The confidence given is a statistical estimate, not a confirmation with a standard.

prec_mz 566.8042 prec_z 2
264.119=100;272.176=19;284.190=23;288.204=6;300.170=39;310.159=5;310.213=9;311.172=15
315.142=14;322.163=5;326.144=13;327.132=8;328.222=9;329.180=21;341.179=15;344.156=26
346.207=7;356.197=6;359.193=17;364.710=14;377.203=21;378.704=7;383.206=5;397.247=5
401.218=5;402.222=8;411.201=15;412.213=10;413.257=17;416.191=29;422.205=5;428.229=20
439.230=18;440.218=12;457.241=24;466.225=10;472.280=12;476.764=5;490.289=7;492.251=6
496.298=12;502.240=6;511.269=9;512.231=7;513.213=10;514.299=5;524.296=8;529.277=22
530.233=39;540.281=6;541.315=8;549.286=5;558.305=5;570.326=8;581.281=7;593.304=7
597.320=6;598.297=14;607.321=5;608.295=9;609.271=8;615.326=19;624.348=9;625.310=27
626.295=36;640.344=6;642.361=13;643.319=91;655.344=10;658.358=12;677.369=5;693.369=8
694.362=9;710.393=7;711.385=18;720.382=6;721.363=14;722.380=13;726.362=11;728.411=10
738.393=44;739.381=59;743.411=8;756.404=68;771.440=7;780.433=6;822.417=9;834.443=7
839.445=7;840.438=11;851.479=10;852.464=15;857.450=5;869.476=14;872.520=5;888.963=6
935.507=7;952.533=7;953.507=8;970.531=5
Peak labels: 264.119: y3, 377.203: y4, 490.289: y5, 329.180: b3, 457.241: b4, 643.319: b5, 756.404: b6, 869.476: b7, 970.531: b8, 359.193: y4-H2O, 472.280: y5-H2O, 658.358: y6-H2O, 311.172: b3-H2O, 439.230: b4-H2O, 440.218: b4-NH3, 625.310: b5-H2O, 626.295: b5-NH3, 738.393: b6-H2O, 739.381: b6-NH3, 851.479: b7-H2O, 852.464: b7-NH3, 952.533: b8-H2O, 953.507: b8-NH3, 615.326: a5, 728.411: a6, 272.176: int WL-CO, 300.170: int WL, 310.213: int LLT-H2O, 315.142: int QW, 326.144: int NTQ-H2O, 328.222: int LLT, 344.156: int NTQ, 413.257: int WLL, 416.191: int TQW, 428.229: int QWL, 514.299: int WLLT, 529.277: int TQWL, 530.233: int NTQW, 541.315: int QWLL
Peptide candidates: {"INTQWLLTSG": "99%"}
Matched intensity: 65%; Backbone bonds with an ion: 6 of 9; Protein match: Streptavidin (P22629); Location: 128-137; Species: Streptomyces avidinii; Neutral mass: 1131.594 Da; Cleavage: one end was not made by the enzyme

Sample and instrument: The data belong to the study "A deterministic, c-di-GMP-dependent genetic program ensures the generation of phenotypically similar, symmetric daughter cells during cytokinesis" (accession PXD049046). organism=Myxococcus xanthus. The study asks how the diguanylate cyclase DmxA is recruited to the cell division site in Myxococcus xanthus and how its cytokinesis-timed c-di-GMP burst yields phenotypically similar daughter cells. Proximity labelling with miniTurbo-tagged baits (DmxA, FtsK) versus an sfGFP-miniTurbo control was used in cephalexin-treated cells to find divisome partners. Experimental condition: material: cells; treatment: biotin 100 µM and cephalexin 35 µg/ml; time: 4 h; medium: 1% CTT liquid medium; extract: streptavidin enrichment of biotinylated proteins, on-bead tryptic digest. The peptides come from proteins digested with trypsin. Fragmentation: HCD; instrument: Orbitrap Exploris 480.